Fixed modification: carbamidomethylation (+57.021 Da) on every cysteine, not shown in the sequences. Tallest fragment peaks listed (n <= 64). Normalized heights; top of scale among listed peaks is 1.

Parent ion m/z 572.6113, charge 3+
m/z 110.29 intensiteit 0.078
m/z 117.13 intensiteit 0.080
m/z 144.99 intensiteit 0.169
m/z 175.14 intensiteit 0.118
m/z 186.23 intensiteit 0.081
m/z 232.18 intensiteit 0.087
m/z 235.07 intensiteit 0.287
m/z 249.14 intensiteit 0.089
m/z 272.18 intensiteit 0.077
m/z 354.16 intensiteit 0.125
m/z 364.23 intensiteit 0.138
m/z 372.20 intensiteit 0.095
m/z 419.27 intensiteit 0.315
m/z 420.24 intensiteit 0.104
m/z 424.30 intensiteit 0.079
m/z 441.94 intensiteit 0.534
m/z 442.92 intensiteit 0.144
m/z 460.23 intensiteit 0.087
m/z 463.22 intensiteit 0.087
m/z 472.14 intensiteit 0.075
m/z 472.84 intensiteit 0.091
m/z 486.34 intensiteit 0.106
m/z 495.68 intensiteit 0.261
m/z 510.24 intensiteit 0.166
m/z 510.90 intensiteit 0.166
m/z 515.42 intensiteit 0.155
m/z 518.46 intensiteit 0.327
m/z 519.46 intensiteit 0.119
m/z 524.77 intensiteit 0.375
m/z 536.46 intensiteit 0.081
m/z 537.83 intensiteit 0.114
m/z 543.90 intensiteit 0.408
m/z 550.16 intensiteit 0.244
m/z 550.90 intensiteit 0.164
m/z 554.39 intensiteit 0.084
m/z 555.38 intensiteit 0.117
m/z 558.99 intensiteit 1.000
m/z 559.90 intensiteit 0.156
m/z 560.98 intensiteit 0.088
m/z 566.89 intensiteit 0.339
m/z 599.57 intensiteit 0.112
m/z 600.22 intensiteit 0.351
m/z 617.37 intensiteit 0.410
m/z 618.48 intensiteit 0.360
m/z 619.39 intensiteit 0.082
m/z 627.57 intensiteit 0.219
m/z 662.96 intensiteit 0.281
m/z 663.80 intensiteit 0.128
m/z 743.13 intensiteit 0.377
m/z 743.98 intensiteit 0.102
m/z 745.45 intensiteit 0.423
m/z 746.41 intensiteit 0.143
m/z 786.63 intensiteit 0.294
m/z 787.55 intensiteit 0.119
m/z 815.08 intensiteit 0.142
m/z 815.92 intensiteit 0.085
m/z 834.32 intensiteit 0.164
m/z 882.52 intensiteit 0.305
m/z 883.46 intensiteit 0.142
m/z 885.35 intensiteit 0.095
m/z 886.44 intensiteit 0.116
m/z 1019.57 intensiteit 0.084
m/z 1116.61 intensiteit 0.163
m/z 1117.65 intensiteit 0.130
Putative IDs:
1. SGSCAHPHHQVVPFR 99%
Chemical formula: C74H110N26O20S | Precursor mass error: +0.6 ppm | Matched intensity: 66% | Bond coverage: 13 of 14 | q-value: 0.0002 | From protein: Amyloid beta precursor like protein 1 (APLP1, P51693) | Organism: Homo sapiens
Fragment annotation: b2+ 144.99; y1+ 175.14; b3+ 232.18; y3+ 419.27; y3+ isotope 420.24; y7++ 441.94; b5+ 463.22; b9++ 486.34; y8++ 510.24; y4+ 518.46; y4+ isotope 519.46; y13+++ 524.77; y14+++ 543.90; b10++ 550.16; y9++ 558.99; parent-H2O+++ 566.89; b6+ 600.22; y5+ 617.37; y10++ 627.57; y11++ 662.96; y12++ 743.13; y6+ 745.45; y6+ isotope 746.41; y13++ 786.63; y14++ 815.08; b8+ 834.32; y7+ 882.52; y7+ isotope 883.46; y8+ 1019.57; y9+ 1116.61; y9+ isotope 1117.65

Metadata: In terms of species, the sample is from Homo sapiens. Conditions of this sample: material: cerebrospinal fluid; clinical group: preeclampsia. enzyme=trypsin. The peptides were measured on Orbitrap Fusion Lumos. Fragments were measured at unit resolution, so match them within 0.5 m/z.